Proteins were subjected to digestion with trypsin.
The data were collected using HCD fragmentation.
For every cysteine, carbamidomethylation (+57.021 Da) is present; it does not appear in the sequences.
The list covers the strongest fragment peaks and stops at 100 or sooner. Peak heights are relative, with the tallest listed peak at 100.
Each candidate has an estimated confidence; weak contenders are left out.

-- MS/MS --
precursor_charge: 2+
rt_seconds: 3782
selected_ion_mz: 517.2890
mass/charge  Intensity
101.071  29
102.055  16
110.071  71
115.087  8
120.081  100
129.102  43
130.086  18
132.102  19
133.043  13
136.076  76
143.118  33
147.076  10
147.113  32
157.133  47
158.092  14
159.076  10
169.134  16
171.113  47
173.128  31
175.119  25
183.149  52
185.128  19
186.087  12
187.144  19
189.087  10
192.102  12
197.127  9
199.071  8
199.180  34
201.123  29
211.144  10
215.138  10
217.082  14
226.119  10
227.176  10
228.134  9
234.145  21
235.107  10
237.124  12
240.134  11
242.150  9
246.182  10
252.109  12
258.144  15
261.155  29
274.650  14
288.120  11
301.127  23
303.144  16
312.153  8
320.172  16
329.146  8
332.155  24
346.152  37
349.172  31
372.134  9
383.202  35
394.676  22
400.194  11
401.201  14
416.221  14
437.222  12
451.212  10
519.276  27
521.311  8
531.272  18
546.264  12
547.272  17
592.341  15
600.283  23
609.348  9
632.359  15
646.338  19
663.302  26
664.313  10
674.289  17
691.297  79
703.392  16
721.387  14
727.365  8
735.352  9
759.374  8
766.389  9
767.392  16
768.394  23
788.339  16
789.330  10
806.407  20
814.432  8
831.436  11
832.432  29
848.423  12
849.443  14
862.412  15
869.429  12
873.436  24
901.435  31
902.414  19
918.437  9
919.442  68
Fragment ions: y1 (147.113) | y2 (261.155) | y4 (521.311) | y5 (592.341) | y6 (721.387) | y7 (849.443) | b2 (185.128) | y1-18 (129.102) | y1-17 (130.086) | y7-18 (831.436) | y7-18(2+) (416.221) | a2 (157.133) | Q immonium (101.071) | E immonium (102.055) | F immonium (120.081)
Sequence: ALQEAFINK (prob. 0.99)
Monoisotopic mass: 1032.5604 Da
Intensity explained: 20%
Bonds covered: 6 of 8
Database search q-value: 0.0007
Neutral mass: 1032.563 Da
Order not shown by the fragments: A1-L2, F6-I7